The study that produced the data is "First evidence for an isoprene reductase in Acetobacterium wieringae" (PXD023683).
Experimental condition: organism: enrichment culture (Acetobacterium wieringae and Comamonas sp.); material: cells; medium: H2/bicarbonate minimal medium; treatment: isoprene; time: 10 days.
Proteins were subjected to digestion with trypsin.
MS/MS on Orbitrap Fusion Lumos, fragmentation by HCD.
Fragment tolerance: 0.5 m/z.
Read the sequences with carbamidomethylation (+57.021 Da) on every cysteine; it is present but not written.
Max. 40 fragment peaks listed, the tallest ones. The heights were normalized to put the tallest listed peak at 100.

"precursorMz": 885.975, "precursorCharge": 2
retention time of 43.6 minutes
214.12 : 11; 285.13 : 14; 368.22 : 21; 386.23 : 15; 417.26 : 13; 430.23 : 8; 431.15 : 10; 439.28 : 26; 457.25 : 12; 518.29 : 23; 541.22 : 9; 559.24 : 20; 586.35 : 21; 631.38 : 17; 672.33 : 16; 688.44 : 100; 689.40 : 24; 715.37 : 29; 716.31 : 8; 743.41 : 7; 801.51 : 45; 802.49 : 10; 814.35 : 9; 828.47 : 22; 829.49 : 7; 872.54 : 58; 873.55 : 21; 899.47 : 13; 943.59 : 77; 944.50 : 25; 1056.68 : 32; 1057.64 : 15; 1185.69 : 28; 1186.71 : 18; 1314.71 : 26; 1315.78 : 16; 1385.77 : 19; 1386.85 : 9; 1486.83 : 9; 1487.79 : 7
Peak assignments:
y3+: 417.26
y4+: 518.29
y5+: 631.38
y6+: 688.44
y7+: 801.51
y8+: 872.54
y9+: 943.59
y10+: 1056.68
y11+: 1185.69
y12+: 1314.71
y13+: 1385.77
y14+: 1486.83
b2+: 214.12
b3+: 285.13
b4+: 386.23
b5+: 457.25
b6+: 586.35
b7+: 715.37
b8+: 828.47
b9+: 899.47
b4-H2O+: 368.22
b5-H2O+: 439.28
y6+ 13C: 689.40
b7+ 13C: 716.31
y7+ 13C: 802.49
b8+ 13C: 829.49
y8+ 13C: 873.55
y9+ 13C: 944.50
y10+ 13C: 1057.64
y11+ 13C: 1186.71
y12+ 13C: 1315.78
y13+ 13C: 1386.85
y14+ 13C: 1487.79
ID: (carb)-IGATAEEIAAIGITNQR - 80%
Neutral mass: 1769.935 Da